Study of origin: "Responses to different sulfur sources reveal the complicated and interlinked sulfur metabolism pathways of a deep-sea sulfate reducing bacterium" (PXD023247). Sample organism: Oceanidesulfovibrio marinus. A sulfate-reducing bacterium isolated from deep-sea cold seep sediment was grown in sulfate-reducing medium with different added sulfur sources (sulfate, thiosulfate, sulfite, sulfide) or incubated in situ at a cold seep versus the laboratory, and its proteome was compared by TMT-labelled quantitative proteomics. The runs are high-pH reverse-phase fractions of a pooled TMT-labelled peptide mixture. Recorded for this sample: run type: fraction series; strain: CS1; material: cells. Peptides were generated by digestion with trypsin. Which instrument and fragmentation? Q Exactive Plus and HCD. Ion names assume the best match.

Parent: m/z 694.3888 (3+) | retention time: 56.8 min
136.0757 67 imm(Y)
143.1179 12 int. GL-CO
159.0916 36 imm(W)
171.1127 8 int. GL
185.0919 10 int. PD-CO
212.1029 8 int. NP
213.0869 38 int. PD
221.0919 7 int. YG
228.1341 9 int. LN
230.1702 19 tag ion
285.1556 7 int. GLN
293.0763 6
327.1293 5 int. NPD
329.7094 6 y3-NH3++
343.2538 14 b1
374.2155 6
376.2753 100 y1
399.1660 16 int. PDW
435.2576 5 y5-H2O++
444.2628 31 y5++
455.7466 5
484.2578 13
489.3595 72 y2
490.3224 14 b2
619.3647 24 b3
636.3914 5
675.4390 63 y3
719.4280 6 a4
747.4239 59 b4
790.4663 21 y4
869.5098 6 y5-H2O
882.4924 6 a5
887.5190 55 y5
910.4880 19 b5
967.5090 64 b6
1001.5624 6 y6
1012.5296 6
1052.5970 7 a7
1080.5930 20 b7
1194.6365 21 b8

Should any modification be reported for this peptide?
Yes, it is modified: a TMT 6/10/11-plex tag on the N-terminus and a TMT 6/10/11-plex tag on K13.

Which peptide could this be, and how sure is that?
- (+229.16)-LFEQYGLNPDWLK(+229.16): 0.99

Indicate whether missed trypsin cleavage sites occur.
No missed cleavages.

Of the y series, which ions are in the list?
y1, y2, y3, y4, y5 and y6.